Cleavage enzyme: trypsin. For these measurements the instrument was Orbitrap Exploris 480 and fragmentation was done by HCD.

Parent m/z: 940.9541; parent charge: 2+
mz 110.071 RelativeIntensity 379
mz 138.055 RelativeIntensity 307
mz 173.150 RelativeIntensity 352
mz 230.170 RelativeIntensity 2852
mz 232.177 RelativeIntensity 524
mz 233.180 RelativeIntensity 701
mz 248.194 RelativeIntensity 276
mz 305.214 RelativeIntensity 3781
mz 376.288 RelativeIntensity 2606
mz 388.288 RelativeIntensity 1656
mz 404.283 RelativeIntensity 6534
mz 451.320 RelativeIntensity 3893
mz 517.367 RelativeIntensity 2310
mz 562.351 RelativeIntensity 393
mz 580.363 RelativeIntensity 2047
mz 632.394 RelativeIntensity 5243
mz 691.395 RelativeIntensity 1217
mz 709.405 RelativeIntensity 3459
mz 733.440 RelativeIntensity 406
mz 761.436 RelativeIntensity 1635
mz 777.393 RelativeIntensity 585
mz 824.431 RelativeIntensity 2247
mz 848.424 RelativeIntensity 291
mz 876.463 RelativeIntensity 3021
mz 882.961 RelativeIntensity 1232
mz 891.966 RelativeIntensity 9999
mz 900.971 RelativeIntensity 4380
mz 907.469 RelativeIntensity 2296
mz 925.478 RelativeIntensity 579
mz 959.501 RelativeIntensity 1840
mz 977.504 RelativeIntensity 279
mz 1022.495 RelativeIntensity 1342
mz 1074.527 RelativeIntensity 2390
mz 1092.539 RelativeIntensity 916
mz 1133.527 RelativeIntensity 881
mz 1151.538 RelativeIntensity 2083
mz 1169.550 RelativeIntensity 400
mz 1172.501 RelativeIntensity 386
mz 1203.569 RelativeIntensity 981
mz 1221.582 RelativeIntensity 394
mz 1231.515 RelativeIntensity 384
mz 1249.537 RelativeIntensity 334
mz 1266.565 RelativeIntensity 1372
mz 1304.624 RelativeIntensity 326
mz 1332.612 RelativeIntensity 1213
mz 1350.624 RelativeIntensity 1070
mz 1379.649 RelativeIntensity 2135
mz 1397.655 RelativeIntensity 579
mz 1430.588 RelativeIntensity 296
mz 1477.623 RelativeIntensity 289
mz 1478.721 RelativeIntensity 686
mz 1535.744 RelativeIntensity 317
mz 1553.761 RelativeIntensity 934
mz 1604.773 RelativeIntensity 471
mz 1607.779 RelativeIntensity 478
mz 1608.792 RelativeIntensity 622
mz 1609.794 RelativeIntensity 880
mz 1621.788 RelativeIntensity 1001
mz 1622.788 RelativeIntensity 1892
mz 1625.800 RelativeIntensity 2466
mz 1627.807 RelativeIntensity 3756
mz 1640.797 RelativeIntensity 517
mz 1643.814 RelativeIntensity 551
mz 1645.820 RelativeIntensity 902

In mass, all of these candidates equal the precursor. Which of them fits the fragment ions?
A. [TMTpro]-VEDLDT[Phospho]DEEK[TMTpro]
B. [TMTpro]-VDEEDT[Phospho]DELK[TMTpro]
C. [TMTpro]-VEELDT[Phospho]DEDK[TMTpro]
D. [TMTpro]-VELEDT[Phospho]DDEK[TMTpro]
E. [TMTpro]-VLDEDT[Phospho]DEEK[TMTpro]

E - [TMTpro]-VLDEDT[Phospho]DEEK[TMTpro].

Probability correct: 0.99
Ion assignments: 305.214 (cleaved tag), 376.288 (a1), 404.283 (b1), 451.320 (y1), 517.367 (b2), 562.351 (y2-H2O), 580.363 (y2), 632.394 (b3), 691.395 (y3-H2O), 709.405 (y3), 733.440 (a4), 761.436 (b4), 824.431 (y4), 876.463 (b5), 891.966 (precursor-H3PO4++), 907.469 (y5-H3PO4), 959.501 (b6-H3PO4), 1022.495 (y6-H3PO4), 1074.527 (b7-H3PO4), 1151.538 (y7-H3PO4), 1172.501 (b7), 1203.569 (b8-H3PO4), 1231.515 (y7-H2O), 1266.565 (y8-H3PO4), 1332.612 (b9-H3PO4), 1379.649 (y9-H3PO4), 1430.588 (b9), 1477.623 (y9)